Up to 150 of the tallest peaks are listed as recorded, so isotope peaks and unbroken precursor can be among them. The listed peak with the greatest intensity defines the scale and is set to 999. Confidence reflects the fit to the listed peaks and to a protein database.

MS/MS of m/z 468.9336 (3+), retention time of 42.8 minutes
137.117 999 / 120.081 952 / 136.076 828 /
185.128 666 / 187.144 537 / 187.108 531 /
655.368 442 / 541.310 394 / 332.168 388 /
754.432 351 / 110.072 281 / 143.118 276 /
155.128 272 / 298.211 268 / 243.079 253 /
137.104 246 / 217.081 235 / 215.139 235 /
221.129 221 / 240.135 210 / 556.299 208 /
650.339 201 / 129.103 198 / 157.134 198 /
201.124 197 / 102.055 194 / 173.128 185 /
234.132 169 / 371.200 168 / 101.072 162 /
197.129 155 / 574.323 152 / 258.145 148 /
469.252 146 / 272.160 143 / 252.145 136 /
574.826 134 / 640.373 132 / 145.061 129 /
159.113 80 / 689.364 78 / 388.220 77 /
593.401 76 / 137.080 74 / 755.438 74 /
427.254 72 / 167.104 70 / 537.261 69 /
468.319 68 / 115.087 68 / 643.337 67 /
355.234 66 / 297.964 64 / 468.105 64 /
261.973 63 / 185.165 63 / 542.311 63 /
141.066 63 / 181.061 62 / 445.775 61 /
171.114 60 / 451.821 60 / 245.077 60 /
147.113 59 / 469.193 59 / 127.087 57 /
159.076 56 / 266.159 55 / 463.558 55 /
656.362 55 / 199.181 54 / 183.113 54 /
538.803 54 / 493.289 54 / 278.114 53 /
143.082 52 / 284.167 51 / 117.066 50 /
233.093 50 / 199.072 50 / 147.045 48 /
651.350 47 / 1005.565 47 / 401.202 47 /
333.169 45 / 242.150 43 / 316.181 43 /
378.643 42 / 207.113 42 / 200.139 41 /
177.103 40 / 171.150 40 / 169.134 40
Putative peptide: GSLAADK(+8.01)VVEEIR(+10.01)
Conf.: firm, 99%
PTMs: a heavy SILAC label on K7 and a heavy SILAC label on R13
Calculated mass: 1403.7739 Da
Precursor error: +3.6 ppm
Share of listed intensity explained: 23%
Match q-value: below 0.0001
Measured neutral mass: 1403.779 Da
Order not shown by the fragments: G1-S2
Peak annotations:
185.128 → y1
655.368 → y5
754.432 → y6
298.211 → y2
240.135 → b3-H2O
556.299 → y4
102.055 → imm E
574.323 → y10++
258.145 → b3
272.160 → int. SLA
574.826 → y10++ isotope
145.061 → b2
755.438 → y6 isotope
427.254 → y3
445.775 → y7++
538.803 → y9++
117.066 → a2
651.350 → b7
1005.565 → y8

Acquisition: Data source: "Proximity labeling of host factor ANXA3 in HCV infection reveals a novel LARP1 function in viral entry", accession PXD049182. Sample conditions: organism: Homo sapiens; hepatitis C virus; strain: Huh7.5; material: cell lysate streptavidin pull-down; extract: biotinylated proteins, streptavidin enrichment, in-gel trypsin digest. The sample was digested using trypsin. MS2 spectra: HCD, acquired on Q Exactive.